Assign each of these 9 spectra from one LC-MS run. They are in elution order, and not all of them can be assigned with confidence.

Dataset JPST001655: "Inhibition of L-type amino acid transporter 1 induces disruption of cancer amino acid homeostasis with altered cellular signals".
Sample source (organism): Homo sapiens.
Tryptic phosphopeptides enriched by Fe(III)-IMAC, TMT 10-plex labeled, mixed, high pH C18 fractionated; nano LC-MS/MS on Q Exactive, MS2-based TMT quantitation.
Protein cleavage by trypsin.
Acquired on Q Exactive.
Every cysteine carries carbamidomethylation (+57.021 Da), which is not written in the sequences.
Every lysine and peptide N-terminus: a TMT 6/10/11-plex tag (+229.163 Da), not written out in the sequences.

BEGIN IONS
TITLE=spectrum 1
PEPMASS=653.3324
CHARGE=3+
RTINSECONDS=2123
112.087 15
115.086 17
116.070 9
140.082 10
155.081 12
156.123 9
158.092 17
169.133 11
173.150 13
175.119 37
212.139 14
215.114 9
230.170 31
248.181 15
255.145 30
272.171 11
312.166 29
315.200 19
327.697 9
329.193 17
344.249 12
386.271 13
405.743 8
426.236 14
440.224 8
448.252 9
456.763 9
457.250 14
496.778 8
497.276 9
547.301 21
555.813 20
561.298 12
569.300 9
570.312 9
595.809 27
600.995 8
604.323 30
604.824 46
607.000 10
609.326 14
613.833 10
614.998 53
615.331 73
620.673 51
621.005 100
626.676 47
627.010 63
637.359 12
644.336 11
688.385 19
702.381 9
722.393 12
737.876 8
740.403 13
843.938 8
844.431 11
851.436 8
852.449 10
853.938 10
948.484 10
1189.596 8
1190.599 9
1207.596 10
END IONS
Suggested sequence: RERPSGPES[Phospho]PVQGPR (0.98)
Species: Homo sapiens
Peak annotations: y1 = 175.119, y2 = 272.171, y3 = 329.193, y4 = 457.250, b1 = 386.271, b6^2 = 456.763, y1-17 = 158.092, y2-17 = 255.145, y3-17 = 312.166, y4-17 = 440.224, y7-98 = 722.393, y8-98 = 851.436, y9-98 = 948.484, y12-98 = 1189.596, y14-98^2 = 737.876, b3-17^2 = 327.697, b6-17^2 = 448.252, b7-17^2 = 496.778, b8-17^2 = 561.298, b9-98^2 = 604.323, b11-98^2 = 702.381, precursor-98^3 = 620.673, imm R-17 = 112.087, whole tag = 230.170, b7-17^2 M+1 = 497.276, precursor-98^3 M+1 = 621.005, y12-98 M+1 = 1190.599

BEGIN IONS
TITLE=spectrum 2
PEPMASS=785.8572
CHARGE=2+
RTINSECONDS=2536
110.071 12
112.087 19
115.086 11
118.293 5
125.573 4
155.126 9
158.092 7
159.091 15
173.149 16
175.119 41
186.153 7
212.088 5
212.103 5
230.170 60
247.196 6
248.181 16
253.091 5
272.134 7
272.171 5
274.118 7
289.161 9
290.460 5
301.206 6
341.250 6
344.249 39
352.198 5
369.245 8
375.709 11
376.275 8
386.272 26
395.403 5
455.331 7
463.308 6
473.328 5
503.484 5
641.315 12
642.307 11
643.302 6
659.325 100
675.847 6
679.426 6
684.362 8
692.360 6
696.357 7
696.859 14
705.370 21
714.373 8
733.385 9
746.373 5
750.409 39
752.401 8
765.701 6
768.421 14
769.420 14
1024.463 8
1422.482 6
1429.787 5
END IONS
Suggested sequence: RPM[Oxidation]S[Phospho]DPSWNR (0.90)
Species: Homo sapiens
Peak annotations: y1 = 175.119, y2 = 289.161, y5 = 659.325, b1 = 386.272, y1-17 = 158.092, y2-17 = 272.134, y5-18 = 641.315, y5-17 = 642.307, a2 = 455.331, imm R-17 = 112.087, imm W = 159.091, whole tag = 230.170

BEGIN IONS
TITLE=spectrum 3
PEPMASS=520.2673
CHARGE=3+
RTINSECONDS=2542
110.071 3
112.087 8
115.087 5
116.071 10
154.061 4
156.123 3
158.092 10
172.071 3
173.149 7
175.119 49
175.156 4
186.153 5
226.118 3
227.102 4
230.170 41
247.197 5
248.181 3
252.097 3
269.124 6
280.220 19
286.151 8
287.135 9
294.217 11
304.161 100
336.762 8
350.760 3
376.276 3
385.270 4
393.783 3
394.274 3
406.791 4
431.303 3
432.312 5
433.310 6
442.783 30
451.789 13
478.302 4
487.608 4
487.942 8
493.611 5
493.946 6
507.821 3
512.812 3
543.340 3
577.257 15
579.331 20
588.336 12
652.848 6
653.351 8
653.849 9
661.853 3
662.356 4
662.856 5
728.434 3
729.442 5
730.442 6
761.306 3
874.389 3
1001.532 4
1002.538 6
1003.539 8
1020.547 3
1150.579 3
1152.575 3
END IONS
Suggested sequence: KLS[Phospho]DASDER (0.99)
Species: Homo sapiens
Peak annotations: y1 = 175.119, y2 = 304.161, y5 = 577.257, b1^2 = 294.217, b2^2 = 350.760, y1-17 = 158.092, y2-18 = 286.151, y2-17 = 287.135, y7-98 = 761.306, y8-98 = 874.389, b3-98^2 = 385.270, b4-98^2 = 442.783, b5-98^2 = 478.302, b7-98^2 = 579.331, precursor-98^3 = 487.608, imm R-17 = 112.087, whole tag = 230.170

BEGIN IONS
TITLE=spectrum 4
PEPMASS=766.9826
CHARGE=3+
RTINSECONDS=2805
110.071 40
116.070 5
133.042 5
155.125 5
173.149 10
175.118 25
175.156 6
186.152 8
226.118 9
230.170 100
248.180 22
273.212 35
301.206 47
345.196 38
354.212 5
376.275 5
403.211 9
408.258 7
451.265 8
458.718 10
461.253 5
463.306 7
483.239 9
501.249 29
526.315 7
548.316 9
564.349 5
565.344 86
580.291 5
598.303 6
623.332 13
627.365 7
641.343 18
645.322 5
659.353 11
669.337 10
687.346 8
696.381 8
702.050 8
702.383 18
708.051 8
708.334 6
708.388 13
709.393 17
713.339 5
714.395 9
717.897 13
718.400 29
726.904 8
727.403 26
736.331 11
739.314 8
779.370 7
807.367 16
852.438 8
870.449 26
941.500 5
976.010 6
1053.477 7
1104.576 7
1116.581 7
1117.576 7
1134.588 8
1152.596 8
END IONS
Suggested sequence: VSCCAHCPNEPSTS[Phospho]PMR (0.40); alternatively VSCCAHCPNEPS[Phospho]TSPMR (0.35); alternatively VSCCAHCPNEPST[Phospho]SPMR (0.10)
Same sequence; the site is what is uncertain.
Species: Homo sapiens
Peak annotations, assuming the first: y1 = 175.118, y3 = 403.211, b4 = 736.331, b5 = 807.367, a3 = 548.316, a4 = 708.334, a5 = 779.370, imm H = 110.071, imm C(cam) = 133.042, whole tag = 230.170

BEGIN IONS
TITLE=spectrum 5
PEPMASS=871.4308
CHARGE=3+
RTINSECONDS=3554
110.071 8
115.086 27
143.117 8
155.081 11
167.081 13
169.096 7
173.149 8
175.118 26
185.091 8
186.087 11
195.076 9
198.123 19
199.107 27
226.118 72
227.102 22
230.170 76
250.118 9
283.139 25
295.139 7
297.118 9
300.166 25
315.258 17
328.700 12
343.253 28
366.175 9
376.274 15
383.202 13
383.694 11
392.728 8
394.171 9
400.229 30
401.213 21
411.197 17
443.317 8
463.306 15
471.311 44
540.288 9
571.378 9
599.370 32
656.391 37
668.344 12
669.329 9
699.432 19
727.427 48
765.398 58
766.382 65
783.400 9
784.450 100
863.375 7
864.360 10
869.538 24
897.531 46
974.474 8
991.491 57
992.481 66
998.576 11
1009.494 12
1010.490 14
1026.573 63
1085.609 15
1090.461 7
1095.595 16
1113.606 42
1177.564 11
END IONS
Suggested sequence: LQQGAGLESPQGQPEPGAAS[Phospho]PQR (0.99)
Species: Homo sapiens
Peak annotations: y1 = 175.118, y3 = 400.229, y8 = 863.375, b1 = 343.253, b2 = 471.311, b3 = 599.370, b4 = 656.391, b5 = 727.427, b6 = 784.450, b7 = 897.531, b8 = 1026.573, b9 = 1113.606, y3-17 = 383.202, y5-98 = 540.288, y7-98 = 668.344, y8-98 = 765.398, y10-98 = 991.491, b9-18 = 1095.595, a1 = 315.258, a2 = 443.317, a3 = 571.378, a5 = 699.432, a7 = 869.538, a8 = 998.576, a9 = 1085.609, internal PG = 155.081, internal SP-18 = 167.081, internal SP = 185.091, internal QG = 186.087, internal PQ-28 = 198.123, internal PE-28 = 199.107, internal PQ = 226.118, internal PE = 227.102, internal PQG = 283.139, internal PQGQ = 411.197, whole tag = 230.170

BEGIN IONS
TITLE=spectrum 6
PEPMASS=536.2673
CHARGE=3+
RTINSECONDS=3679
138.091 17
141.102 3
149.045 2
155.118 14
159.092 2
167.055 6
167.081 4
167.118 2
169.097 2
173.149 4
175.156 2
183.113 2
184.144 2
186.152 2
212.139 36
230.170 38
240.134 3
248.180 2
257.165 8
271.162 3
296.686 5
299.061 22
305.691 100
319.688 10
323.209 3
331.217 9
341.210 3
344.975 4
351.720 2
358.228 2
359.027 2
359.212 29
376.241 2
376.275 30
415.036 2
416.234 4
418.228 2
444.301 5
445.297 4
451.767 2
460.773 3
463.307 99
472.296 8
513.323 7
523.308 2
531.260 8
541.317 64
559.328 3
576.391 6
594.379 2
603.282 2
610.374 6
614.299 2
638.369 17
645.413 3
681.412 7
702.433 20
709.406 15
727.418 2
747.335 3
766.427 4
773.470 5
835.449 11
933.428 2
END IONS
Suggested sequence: ELS[Phospho]PAGS[Phospho]ISK (0.99)
Species: Homo sapiens
Peak annotations: y1 = 376.275, y2 = 463.307, y3 = 576.391, b1 = 359.212, b2 = 472.296, y2-18 = 445.297, y4-98 = 645.413, y4-98^2 = 323.209, y5-98 = 702.433, y5-98^2 = 351.720, y6-98 = 773.470, b3-98 = 541.317, b4-98 = 638.369, b5-98 = 709.406, b6-98 = 766.427, b7-98 = 933.428, a1 = 331.217, a2 = 444.301, internal PA-28 = 141.102, internal PA = 169.097, whole tag = 230.170

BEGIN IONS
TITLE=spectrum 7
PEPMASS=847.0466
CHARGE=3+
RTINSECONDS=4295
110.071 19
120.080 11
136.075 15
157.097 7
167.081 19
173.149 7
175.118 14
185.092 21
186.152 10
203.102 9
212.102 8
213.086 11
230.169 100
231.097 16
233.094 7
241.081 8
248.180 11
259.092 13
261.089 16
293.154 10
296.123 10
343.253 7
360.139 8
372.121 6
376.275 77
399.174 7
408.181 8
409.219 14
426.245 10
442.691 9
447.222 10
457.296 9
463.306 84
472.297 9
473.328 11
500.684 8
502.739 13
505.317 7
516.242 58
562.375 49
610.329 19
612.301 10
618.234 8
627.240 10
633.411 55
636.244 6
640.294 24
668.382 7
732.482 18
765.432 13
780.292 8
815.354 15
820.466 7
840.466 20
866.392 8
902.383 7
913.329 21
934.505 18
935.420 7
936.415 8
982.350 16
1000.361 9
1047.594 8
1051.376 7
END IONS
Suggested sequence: CGS[Phospho]PSDSSTTEEMEVAVSK (0.99)
Species: Homo sapiens
Peak annotations: y1 = 376.275, y2 = 463.306, y3 = 562.375, y4 = 633.411, y5 = 732.482, b2 = 447.222, b6 = 913.329, b7 = 1000.361, b3-98 = 516.242, b5-18 = 780.292, b6-98 = 815.354, b7-98 = 902.383, b7-18 = 982.350, internal TEE = 360.139, whole tag = 230.169

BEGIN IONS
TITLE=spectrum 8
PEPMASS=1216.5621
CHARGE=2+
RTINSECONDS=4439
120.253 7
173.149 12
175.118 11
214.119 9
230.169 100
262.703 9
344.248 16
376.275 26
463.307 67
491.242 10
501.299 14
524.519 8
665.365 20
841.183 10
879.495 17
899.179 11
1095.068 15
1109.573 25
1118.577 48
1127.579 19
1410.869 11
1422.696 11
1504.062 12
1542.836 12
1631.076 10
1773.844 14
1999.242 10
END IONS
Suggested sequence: RDSQS[Phospho]S[Phospho]NEFLTISDSK (0.30); alternatively RDS[Phospho]QSS[Phospho]NEFLTISDSK (0.30); alternatively RDS[Phospho]QS[Phospho]SNEFLTISDSK (0.25); alternatively another sequence or form (0.15)
Same sequence; the site is what is uncertain.
Species: Homo sapiens
Peak annotations, assuming the first: y1 = 376.275, y2 = 463.307, y4 = 665.365, y6 = 879.495, b2 = 501.299, whole tag = 230.169

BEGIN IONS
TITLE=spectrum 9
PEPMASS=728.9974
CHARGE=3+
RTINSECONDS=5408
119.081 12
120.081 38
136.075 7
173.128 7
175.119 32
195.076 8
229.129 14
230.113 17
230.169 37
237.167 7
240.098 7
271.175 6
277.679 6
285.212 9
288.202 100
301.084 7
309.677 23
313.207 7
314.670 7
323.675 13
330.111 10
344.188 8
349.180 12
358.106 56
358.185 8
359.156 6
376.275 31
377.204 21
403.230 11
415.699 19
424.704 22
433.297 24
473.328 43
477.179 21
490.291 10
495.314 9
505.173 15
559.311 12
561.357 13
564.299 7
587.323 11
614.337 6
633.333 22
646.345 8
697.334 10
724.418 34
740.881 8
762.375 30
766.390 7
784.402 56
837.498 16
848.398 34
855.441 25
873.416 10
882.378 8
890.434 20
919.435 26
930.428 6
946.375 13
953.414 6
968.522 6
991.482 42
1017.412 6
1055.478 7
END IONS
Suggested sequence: M[Oxidation]LS[Phospho]SSDAITQEFM[Oxidation]DLR (0.70); alternatively M[Oxidation]LSS[Phospho]SDAITQEFM[Oxidation]DLR (0.25)
Same sequence; the site is what is uncertain.
Species: Homo sapiens
Peak annotations, assuming the first: y1 = 175.119, y2 = 288.202, y3 = 403.230, y5 = 697.334, y8 = 1055.478, b1 = 377.204, b2 = 490.291, b6 = 946.375, b7 = 1017.412, y2-17 = 271.175, y5-64 = 633.333, y6-64 = 762.375, y7-64 = 890.434, y8-64 = 991.482, b3-98 = 559.311, b4-98 = 646.345, b6-98 = 848.398, b6-64 = 882.378, b7-98 = 919.435, b7-64 = 953.414, internal TQE = 359.156, imm F = 120.081, whole tag = 230.169